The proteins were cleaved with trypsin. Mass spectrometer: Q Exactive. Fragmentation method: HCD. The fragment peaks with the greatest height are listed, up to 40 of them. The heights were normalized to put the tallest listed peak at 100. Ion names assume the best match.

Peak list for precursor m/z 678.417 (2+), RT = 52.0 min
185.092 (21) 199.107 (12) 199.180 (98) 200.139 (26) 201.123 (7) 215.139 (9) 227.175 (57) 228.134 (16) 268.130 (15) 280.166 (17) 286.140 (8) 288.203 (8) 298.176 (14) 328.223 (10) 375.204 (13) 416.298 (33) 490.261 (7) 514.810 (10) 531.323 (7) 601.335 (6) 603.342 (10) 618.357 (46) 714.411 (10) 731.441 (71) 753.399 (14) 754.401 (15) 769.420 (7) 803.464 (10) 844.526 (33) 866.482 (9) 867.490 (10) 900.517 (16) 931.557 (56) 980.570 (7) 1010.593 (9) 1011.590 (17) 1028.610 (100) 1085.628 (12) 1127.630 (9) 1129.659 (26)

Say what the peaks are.
416.30 → y3 +RLK
531.32 → y4 +D
618.36 → y5 +S
731.44 → y6 +I
844.53 → y7 +I
931.56 → y8 +S
1028.61 → y9 +P
514.81 → y9 2+
1129.66 → y10 +T
227.18 → b2 +LI
328.22 → b3 +T
601.34 → y5-NH3
714.41 → y6-NH3
1010.59 → y9-H2O
1011.59 → y9-NH3
199.18 → a2
185.09 → int(PS)
199.11 → int(TP)
201.12 → int(SI)
215.14 → int(IT)
268.13 → int(TPS-H2O)
280.17 → int(PSI-H2O)
286.14 → int(TPS)
298.18 → int(PSI)

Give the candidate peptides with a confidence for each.
#1 LITPSIISDRLK (0.99)